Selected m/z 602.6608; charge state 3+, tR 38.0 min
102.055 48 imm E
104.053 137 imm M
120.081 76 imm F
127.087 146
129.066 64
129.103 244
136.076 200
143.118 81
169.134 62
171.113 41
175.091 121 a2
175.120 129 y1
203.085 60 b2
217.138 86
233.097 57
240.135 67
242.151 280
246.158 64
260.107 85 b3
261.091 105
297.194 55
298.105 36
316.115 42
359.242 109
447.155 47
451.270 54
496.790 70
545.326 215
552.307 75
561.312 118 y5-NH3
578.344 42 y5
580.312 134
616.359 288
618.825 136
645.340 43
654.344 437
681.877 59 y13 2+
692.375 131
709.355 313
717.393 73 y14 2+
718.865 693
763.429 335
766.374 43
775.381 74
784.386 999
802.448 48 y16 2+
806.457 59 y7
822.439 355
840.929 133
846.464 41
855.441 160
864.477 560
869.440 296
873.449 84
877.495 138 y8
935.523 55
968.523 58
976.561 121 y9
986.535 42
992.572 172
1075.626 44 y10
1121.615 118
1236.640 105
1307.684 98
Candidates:
1. AMGLAGTEVVAEVFAGKR (probable, 90%)
Mods: none; Formula: C79H132N22O24S; Mass error: +5.5 ppm; Protein match: Nicotinate phosphoribosyltransferase (SAMN02745219_02873, A0A1M6KG07); Residues the ladder does not order: A1-M2, G6-E8, E12-V13, F14-K17
Likely interfering peptide: EGGLKPQYIIEELYR, charge 3, m/z 603.33; its peaks: y3 (451.270), y4 (580.312), y5 (709.355), y6 (822.439), b8 (873.449), y7 (935.523), b9 (986.535)

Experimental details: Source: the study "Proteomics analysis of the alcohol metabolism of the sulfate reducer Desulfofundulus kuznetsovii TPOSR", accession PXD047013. Organism: Desulfofundulus sp. TPOSR. Experimental condition: strain: TPOSR (DSM 110707); genome: GCF_011393055.1; material: cells; treatment: lactate (20 mM) as electron donor; time: mid-exponential phase. The protein sample was treated with trypsin for digestion. Fragmentation was carried out by HCD, with Orbitrap Exploris 480 as the instrument.